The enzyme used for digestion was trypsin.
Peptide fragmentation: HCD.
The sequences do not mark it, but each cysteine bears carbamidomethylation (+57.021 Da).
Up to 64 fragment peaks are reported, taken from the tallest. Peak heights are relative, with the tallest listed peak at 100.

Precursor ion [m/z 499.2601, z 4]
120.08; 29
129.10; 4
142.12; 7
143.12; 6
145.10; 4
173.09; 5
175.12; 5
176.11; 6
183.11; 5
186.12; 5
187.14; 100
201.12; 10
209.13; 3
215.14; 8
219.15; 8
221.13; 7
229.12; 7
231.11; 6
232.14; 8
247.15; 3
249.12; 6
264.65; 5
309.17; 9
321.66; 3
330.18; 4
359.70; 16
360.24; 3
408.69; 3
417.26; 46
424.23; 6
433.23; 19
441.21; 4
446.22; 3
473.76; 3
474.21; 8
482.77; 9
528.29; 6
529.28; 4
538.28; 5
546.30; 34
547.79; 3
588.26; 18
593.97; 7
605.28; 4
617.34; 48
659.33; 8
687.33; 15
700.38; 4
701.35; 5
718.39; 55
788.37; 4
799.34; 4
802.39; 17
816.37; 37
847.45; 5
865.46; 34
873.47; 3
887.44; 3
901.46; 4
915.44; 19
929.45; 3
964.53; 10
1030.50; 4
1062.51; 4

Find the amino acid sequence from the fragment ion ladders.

Precursor neutral mass is 1993.011 Da (m/z 499.2601, charge state 4+).

y fragments, read from the C-terminus, starting with one water and one proton (19.018):
y1 175.12: +156.10 = R
y2 232.14: +57.02 = G
y3 360.24: +128.10 = K
y4 417.26: +57.02 = G
y5 546.30: +129.04 = E
y6 617.34: +71.04 = A
y7 718.39: +101.05 = T
y8 865.46: +147.07 = F
y9 964.53: +99.07 = V
Mass difference, last y ion to MH+: 1029.49 = an unread stretch

b ladder as read from the N-terminus, with a proton (1.007) as the base:
b2 215.14: +214.13 = a gap that fits L/I + T (order open)
b 802.39: +587.25 = an unread stretch
b 901.46: +99.07 = V
b 1030.50: +129.04 = E

Sequence with mass gaps: (214.13 Da)(587.25 Da)VEVFTAEGKGR.

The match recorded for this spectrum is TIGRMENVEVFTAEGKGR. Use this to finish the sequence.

Gap 214.13 -> TI (214.132)
Gap 587.25 -> GRMEN (587.249)
Whole peptide: calculated 1993.005 Da, measured 1993.011.

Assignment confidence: very high
Labelled peaks: 175.12 is y1 +R, 232.14 is y2 +G, 360.24 is y3 +K, 417.26 is y4 +G, 209.13 is y4^2, 546.30 is y5 +E, 617.34 is y6 +A, 309.17 is y6^2, 718.39 is y7 +T, 359.70 is y7^2, 865.46 is y8 +F, 433.23 is y8^2, 964.53 is y9 +V, 482.77 is y9^2, 593.97 is y16^3, 215.14 is b2 +TI, 802.39 is b7, 901.46 is b8 +V, 1030.50 is b9 +E, 528.29 is y5-18, 264.65 is y5-18^2, 700.38 is y7-18, 701.35 is y7-17, 847.45 is y8-18, 424.23 is y8-18^2, 473.76 is y9-18^2, 538.28 is y10-18^2, 187.14 is a2, 873.47 is a8, 145.10 is internal TA-28, 173.09 is internal TA, 186.12 is internal GK, 201.12 is internal VE-28, 219.15 is internal VF-28, 221.13 is internal FT-28, 229.12 is internal VE, 231.11 is internal FT-18, 247.15 is internal VF, 249.12 is internal FT, 474.21 is internal GRME, 120.08 is imm(F)